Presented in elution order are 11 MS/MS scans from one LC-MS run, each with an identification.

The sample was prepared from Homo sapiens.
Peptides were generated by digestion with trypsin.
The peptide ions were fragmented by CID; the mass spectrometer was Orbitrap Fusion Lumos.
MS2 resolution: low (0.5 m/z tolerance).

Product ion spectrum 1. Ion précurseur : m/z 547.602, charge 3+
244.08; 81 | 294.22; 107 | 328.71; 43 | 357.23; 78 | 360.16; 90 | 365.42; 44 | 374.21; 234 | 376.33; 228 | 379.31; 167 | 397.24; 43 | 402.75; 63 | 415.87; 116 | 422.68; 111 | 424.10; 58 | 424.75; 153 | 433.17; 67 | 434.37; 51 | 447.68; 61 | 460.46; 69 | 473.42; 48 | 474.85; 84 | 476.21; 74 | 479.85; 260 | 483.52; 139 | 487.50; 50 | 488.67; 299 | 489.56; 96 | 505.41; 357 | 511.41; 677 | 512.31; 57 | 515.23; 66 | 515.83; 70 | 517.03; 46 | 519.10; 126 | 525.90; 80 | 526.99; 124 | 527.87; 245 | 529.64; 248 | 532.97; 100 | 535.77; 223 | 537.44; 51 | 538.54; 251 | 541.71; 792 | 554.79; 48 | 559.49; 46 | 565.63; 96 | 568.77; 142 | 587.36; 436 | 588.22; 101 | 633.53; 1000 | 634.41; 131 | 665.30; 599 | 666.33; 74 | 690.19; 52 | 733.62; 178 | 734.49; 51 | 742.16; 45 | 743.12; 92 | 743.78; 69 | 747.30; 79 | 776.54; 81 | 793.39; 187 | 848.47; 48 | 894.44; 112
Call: (tmt)-GYHC(cam)TQC(cam)EK(tmt)
Estimated confidence: near certain, 99%
Matched peaks:
y1 +K(tmt): 376.33
y2 +E: 505.41
y3 +C(cam): 665.30
y4 +Q: 793.39
y4²⁺: 397.24
y5 +T: 894.44
y5²⁺: 447.68
y6²⁺ +C(cam): 527.87
b3 +(tmt)-GYH: 587.36
b3²⁺: 294.22
b4 +C(cam): 747.30
b4²⁺: 374.21
b5 +T: 848.47
b5²⁺: 424.75
b6²⁺ +Q: 488.67
b7²⁺ +C(cam): 568.77
b8²⁺ +E: 633.53
b5-H2O²⁺: 415.87
b6-H2O²⁺: 479.85
parent-H2O³⁺: 541.71
b3 iso1: 588.22
y3 iso1: 666.33

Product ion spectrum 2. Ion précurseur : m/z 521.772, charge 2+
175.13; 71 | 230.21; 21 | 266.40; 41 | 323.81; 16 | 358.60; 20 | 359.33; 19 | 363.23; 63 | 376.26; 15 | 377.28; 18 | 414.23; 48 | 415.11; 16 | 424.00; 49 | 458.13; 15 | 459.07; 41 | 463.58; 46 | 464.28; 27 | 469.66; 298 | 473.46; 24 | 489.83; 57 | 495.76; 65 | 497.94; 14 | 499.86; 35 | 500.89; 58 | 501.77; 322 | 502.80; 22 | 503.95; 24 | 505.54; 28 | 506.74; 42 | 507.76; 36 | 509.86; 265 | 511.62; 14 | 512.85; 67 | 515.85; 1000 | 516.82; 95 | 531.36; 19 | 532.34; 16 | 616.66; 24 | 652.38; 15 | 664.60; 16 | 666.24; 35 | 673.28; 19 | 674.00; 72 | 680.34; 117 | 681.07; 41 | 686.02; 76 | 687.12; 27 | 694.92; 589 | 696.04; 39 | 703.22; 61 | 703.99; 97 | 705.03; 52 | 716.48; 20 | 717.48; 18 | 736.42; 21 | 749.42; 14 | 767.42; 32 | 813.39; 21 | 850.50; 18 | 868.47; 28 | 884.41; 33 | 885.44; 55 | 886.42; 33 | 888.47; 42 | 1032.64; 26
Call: (tmt)-FSSESTR
Estimated confidence: very likely, 90%
Matched peaks:
y1 +R: 175.13
y3 +ST: 363.23
y6 +SSE: 666.24
b2 +(tmt)-FS: 464.28
b4 +SE: 680.34
b5 +S: 767.42
b6 +T: 868.47
parent-H2O²⁺: 512.85

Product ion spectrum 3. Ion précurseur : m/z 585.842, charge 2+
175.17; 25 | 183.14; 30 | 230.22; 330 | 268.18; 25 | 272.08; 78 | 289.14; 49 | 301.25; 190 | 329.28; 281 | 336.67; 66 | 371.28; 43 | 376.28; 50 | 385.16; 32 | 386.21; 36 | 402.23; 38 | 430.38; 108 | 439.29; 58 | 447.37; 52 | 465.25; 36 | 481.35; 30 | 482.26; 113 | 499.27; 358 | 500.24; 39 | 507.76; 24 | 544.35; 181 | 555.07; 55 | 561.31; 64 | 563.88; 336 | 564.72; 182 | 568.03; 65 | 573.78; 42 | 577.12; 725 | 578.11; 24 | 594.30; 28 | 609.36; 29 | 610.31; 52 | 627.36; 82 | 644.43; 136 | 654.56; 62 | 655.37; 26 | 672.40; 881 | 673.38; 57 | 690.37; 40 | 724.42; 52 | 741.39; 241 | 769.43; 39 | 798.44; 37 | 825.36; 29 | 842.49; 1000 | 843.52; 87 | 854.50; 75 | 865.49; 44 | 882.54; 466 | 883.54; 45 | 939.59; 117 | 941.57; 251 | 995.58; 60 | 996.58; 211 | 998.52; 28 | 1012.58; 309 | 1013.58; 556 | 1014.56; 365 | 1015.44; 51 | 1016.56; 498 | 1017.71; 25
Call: (tmt)-VTNQPIGGR
Estimated confidence: near certain, 99%
Matched peaks:
y1 +R: 175.17
y3 +GG: 289.14
y5 +PI: 499.27
y6 +Q: 627.36
y7 +N: 741.39
y7²⁺: 371.28
y8 +T: 842.49
b1 +(tmt)-V: 329.28
b2 +T: 430.38
b3 +N: 544.35
b4 +Q: 672.40
b5 +P: 769.43
b6 +I: 882.54
b7 +G: 939.59
b8 +G: 996.58
y3-NH3: 272.08
y5-H2O: 481.35
y5-NH3: 482.26
y6-H2O: 609.36
y6-NH3: 610.31
y7-NH3: 724.42
y8-NH3: 825.36
b6-NH3: 865.49
a1: 301.25
a4: 644.43
a6: 854.50
parent-H2O²⁺: 577.12
y5 iso1: 500.24
b4 iso1: 673.38
y8 iso1: 843.52
b6 iso1: 883.54

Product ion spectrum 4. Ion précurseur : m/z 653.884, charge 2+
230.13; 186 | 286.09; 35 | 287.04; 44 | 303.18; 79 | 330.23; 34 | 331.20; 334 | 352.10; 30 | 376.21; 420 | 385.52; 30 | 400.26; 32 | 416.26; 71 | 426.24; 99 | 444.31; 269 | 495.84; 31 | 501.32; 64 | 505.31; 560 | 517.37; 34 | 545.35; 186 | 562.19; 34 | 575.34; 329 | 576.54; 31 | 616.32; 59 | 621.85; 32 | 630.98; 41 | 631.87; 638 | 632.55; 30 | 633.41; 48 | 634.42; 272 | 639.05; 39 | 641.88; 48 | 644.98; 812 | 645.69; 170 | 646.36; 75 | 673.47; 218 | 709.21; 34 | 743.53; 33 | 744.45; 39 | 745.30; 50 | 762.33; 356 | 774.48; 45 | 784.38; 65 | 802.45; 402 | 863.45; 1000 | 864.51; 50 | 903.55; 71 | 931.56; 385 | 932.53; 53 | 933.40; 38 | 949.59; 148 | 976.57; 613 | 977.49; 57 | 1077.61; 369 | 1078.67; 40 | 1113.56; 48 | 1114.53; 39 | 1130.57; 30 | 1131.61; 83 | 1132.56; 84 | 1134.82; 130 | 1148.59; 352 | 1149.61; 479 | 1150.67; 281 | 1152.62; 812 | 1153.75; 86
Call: (tmt)-TLTQEEK(tmt)
Estimated confidence: near certain, 99%
Matched peaks:
y1 +K(tmt): 376.21
y2 +E: 505.31
y3 +E: 634.42
y4 +Q: 762.33
y5 +T: 863.45
y6 +L: 976.57
b1 +(tmt)-T: 331.20
b2 +L: 444.31
b3 +T: 545.35
b4 +Q: 673.47
b5 +E: 802.45
b6 +E: 931.56
y3-H2O: 616.32
y4-H2O: 744.45
y4-NH3: 745.30
b2-H2O: 426.24
b5-H2O: 784.38
a1: 303.18
a2: 416.26
a3: 517.37
a5: 774.48
a6: 903.55
parent-H2O²⁺: 644.98
parent-NH3²⁺: 645.69
y5 iso1: 864.51
b6 iso1: 932.53
y6 iso1: 977.49

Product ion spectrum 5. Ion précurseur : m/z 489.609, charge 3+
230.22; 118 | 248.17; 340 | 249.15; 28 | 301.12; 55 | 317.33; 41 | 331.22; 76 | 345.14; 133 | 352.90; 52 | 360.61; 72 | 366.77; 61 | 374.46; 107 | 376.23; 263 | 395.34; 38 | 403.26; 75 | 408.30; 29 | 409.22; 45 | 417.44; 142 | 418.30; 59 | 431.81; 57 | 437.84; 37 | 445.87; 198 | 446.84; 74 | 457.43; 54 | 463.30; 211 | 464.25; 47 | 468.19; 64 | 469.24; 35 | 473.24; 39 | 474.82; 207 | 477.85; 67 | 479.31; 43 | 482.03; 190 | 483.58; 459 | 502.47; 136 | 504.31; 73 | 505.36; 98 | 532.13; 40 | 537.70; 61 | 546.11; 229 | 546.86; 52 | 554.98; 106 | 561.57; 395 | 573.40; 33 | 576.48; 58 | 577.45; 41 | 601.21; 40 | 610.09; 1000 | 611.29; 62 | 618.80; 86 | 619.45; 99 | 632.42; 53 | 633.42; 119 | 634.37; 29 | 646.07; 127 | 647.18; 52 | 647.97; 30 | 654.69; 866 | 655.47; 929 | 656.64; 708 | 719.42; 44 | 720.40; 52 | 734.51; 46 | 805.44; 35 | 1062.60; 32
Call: (tmt)-SSTLTEDGAK(tmt)
Estimated confidence: very likely, 90%
Matched peaks:
y3 +GAK(tmt): 504.31
y4 +D: 619.45
y7²⁺ +LTE: 482.03
b1 +(tmt)-S: 317.33
b3 +ST: 505.36
b5 +LT: 719.42
b9²⁺: 546.11
y1 or a2: 376.23
parent-H2O³⁺: 483.58

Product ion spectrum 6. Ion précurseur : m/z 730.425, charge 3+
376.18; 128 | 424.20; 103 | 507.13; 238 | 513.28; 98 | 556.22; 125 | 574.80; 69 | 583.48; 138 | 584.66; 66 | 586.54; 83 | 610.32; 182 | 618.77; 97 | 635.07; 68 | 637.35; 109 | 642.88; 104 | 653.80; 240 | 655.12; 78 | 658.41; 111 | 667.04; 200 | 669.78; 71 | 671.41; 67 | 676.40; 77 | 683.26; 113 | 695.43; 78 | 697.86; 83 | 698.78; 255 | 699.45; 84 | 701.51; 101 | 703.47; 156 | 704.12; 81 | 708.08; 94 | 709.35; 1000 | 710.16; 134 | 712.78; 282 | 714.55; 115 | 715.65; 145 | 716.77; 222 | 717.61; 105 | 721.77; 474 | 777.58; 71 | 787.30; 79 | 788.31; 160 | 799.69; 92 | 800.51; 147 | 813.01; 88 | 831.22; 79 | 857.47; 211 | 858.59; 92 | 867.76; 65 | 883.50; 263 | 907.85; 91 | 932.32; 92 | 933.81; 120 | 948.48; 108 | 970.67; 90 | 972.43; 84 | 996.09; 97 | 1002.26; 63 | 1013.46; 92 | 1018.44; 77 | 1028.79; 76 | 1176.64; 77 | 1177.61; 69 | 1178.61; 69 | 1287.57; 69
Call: (tmt)-K(tmt)FLPGM(ox)AIGYSSSK(tmt)
Estimated confidence: near certain, 99%
Matched peaks:
y1 +K(tmt): 376.18
y4 +SSS: 637.35
y5 +Y: 800.51
y6 +G: 857.47
y7 +I: 970.67
b3²⁺ +(tmt)-K(tmt)FL: 424.20
b6²⁺ +PGM(ox): 574.80
b7²⁺ +A: 610.32
b8²⁺ +I: 667.04
b9²⁺ +G: 695.43
b13²⁺: 907.85
y6 iso1: 858.59

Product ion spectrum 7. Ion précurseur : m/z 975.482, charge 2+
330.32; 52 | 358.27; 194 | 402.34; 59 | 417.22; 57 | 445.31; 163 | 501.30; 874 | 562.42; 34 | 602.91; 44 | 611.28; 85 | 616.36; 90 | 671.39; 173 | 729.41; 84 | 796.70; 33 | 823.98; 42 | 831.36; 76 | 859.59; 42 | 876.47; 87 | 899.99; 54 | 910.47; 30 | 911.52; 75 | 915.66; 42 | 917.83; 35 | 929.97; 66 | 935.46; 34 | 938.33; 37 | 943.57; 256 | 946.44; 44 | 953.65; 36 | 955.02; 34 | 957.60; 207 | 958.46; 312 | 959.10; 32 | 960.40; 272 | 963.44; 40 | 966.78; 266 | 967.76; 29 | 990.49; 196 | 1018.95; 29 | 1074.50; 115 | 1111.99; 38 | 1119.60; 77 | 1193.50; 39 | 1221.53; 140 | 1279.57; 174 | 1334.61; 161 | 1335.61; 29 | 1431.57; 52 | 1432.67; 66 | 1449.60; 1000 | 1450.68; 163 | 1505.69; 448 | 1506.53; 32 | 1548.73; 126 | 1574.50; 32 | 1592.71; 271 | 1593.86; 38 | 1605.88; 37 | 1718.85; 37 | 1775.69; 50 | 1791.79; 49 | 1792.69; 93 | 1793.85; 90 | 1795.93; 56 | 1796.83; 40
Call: (tmt)-QSPEC(cam)ENFLDVGLGR
Estimated confidence: near certain, 99%
Matched peaks:
y4: 402.34
y5 +V: 501.30
y6 +D: 616.36
y7 +L: 729.41
y8 +F: 876.47
y9 +N: 990.49
y10 +E: 1119.60
y11 +C(cam): 1279.57
y13 +PE: 1505.69
y14 +S: 1592.71
b1 +(tmt)-Q: 358.27
b2 +S: 445.31
b4 +PE: 671.39
b5 +C(cam): 831.36
b6 +E: 960.40
b7 +N: 1074.50
b8 +F: 1221.53
b9 +L: 1334.61
b10 +D: 1449.60
b11 +V: 1548.73
b13 +GL: 1718.85
b14 +G: 1775.69
y8-NH3: 859.59
b10-H2O: 1431.57
b10-NH3: 1432.67
a1: 330.32
a2: 417.22
a8: 1193.50
parent-H2O²⁺: 966.78
b9 iso1: 1335.61
b10 iso1: 1450.68
y13 iso1: 1506.53
y14 iso1: 1593.86

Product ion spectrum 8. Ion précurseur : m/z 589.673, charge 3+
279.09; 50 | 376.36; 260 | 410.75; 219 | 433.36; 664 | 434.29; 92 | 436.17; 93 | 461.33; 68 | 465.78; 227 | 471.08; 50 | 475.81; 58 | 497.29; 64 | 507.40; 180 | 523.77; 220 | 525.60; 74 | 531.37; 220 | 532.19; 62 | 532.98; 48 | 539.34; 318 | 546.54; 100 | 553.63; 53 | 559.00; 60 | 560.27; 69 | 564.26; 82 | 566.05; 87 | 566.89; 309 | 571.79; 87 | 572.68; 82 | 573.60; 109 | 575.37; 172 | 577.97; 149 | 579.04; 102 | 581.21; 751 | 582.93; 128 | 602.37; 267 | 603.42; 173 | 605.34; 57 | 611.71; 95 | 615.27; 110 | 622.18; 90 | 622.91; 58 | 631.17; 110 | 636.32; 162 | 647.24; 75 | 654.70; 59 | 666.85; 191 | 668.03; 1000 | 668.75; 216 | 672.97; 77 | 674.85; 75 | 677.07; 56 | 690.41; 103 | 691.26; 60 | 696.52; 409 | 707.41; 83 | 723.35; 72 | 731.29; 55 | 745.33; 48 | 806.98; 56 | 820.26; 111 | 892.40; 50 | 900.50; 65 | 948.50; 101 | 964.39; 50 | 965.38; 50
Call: (tmt)-TEGGVSGFISGLGK(tmt)
Estimated confidence: very likely, 90%
Matched peaks:
y1 +K(tmt): 376.36
y2 +G: 433.36
y3 +L: 546.54
y5 +SG: 690.41
y7²⁺ +FI: 475.81
y12²⁺: 654.70
b8: 964.39
b9²⁺ +I: 539.34
b10²⁺ +S: 582.93
b11²⁺ +G: 611.71
b12²⁺ +L: 668.03
b13²⁺ +G: 696.52
b11-H2O²⁺: 602.37
y2 iso1: 434.29
y5 iso1: 691.26

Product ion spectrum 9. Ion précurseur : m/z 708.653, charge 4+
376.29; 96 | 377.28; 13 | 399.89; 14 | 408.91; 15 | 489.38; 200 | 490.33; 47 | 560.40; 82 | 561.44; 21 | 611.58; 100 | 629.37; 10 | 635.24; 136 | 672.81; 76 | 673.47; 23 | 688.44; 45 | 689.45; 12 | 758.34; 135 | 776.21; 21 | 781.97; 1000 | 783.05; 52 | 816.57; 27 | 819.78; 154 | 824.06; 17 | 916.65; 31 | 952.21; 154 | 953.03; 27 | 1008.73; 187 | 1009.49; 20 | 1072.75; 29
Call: (tmt)-GLGVDSVDK(tmt)DAMNAAIQQAIK(tmt)
Estimated confidence: near certain, 99%
Matched peaks:
y1 +K(tmt): 376.29
y2 +I: 489.38
y3 +A: 560.40
y4 +Q: 688.44
y5 +Q: 816.57
b14²⁺: 916.65
b15²⁺ +A: 952.21
b16²⁺ +I: 1008.73
b19³⁺ +QQA: 781.97
b6 or b11²⁺: 758.34
y1 iso1: 377.28
y2 iso1: 490.33
y3 iso1: 561.44
y4 iso1: 689.45

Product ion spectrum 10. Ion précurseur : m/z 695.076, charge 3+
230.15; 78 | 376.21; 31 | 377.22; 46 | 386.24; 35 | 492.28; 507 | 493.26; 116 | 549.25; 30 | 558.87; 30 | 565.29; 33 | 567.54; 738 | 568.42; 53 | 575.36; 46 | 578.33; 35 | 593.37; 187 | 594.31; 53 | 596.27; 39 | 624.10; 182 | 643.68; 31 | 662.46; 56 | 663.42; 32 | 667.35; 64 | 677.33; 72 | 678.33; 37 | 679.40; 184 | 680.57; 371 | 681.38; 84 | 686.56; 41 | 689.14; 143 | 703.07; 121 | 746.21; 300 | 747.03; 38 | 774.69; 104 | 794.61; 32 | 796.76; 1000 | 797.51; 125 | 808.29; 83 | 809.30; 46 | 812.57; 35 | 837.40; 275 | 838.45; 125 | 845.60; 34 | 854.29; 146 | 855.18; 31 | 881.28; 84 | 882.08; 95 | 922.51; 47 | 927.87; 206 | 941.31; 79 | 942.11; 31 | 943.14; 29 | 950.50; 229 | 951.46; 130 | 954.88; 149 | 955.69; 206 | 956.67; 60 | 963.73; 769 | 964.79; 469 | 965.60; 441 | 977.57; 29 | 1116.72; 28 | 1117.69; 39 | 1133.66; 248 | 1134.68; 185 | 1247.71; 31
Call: (tmt)-FDTPFLPK(tmt)PLFFR
Estimated confidence: near certain, 99%
Matched peaks:
y5: 679.40
y7 +PK(tmt): 1133.66
y7²⁺: 567.54
y8²⁺ +L: 624.10
y10²⁺ +PF: 746.21
y11²⁺ +T: 796.76
y12²⁺ +D: 854.29
b1 +(tmt)-F: 377.22
b2 +D: 492.28
b3 +T: 593.37
b5 +PF: 837.40
b6 +L: 950.50
b8²⁺ +PK(tmt): 703.07
b10²⁺ +PL: 808.29
b11²⁺ +F: 881.28
b12²⁺ +F: 954.88
y7-NH3: 1116.72
b3-H2O: 575.36
b2 iso1: 493.26
b3 iso1: 594.31
b5 iso1: 838.45
b6 iso1: 951.46
y7 iso1: 1134.68

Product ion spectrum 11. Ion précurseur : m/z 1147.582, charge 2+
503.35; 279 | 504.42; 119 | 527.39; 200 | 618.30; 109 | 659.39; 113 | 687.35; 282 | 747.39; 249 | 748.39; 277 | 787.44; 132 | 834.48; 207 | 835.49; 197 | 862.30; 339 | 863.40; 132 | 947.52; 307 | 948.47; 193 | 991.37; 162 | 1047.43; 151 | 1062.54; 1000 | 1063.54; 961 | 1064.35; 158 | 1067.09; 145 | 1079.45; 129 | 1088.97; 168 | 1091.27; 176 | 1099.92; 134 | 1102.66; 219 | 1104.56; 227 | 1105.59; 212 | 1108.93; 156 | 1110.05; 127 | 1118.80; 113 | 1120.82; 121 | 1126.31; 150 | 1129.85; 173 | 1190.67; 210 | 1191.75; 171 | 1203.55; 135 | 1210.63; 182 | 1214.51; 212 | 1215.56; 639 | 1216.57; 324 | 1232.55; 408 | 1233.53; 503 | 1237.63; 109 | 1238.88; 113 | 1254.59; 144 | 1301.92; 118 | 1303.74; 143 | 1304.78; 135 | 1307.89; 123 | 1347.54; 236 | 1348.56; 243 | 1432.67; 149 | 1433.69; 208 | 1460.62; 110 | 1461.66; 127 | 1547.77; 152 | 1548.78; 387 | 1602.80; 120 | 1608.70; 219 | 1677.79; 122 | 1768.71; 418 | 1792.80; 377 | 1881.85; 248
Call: (tmt)-ALLC(cam)FLDQLEDEDVQTR
Estimated confidence: near certain, 99%
Matched peaks:
y4: 503.35
y5 +D: 618.30
y6 +E: 747.39
y7 +D: 862.30
y8 +E: 991.37
y9 +L: 1104.56
y10 +Q: 1232.55
y11 +D: 1347.54
y12 +L: 1460.62
b3 +(tmt)-ALL: 527.39
b4 +C(cam): 687.35
b5 +F: 834.48
b6 +L: 947.52
b7 +D: 1062.54
b8 +Q: 1190.67
b9 +L: 1303.74
b10 +E: 1432.67
b11 +D: 1547.77
y10-H2O: 1214.51
y10-NH3: 1215.56
a4: 659.39
y4 iso1: 504.42
y7 iso1: 863.40
b6 iso1: 948.47
b8 iso1: 1191.75
y10-NH3 iso1: 1216.57
b9 iso1: 1304.78
y11 iso1: 1348.56